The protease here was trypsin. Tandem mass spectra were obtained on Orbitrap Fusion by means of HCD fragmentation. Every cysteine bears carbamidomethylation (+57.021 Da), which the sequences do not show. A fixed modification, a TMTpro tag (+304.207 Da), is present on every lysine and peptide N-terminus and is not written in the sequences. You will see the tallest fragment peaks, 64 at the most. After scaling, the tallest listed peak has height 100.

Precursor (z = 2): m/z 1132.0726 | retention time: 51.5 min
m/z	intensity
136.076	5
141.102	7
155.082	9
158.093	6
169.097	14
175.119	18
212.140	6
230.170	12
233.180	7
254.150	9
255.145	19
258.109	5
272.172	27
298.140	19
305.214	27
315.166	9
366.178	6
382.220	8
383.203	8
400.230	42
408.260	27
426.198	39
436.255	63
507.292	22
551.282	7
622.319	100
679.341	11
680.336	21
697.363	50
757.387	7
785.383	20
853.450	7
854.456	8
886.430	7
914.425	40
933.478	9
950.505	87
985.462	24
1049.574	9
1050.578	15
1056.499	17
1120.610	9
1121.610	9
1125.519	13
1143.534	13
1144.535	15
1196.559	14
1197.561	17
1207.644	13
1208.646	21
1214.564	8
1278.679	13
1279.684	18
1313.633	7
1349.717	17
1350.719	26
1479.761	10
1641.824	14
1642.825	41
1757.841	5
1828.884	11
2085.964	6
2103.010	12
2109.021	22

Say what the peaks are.
y1 (175.119); y2 (272.172); y3 (400.230); y6 (697.363); y8 (853.450); y9 (950.505); y10 (1049.574); y11 (1120.610); y12 (1207.644); y13 (1278.679); y14 (1349.717); y16 (1641.824); b1 (436.255); b2 (507.292); b3 (622.319); b4 (785.383); b5 (914.425); b6 (985.462); b7 (1056.499); b8 (1143.534); b9 (1214.564); b10 (1313.633); y1-NH3 (158.093); y2-NH3 (255.145); y3-H2O (382.220); y3-NH3 (383.203); y6-NH3 (680.336); y9-NH3 (933.478); b8-H2O (1125.519); b9-H2O (1196.559); a1 (408.260); a4 (757.387); a5 (886.430); internal PA-CO (141.102); internal PG (155.082); internal PA (169.097); internal VPG (254.150); internal EQ (258.109); internal PAE (298.140); internal PAEQ (426.198); internal PGVPAE (551.282); Y immonium (136.076); cleaved tag (305.214); y11 isotope (1121.610); b8 isotope (1144.535); b9-H2O isotope (1197.561); y13 isotope (1279.684); y14 isotope (1350.719)

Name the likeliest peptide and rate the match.
MADYEAASAVPGVPAEQPR, probability 0.99

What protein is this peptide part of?
Mitochondrial import inner membrane translocase subunit Tim10 B (Timm10b, Q9R1B1), residues 76 to 94.

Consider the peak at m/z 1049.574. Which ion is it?
m/z 1049.574 is labelled y10, which refers to the last 10 residues (VPGVPAEQPR), charge 1+.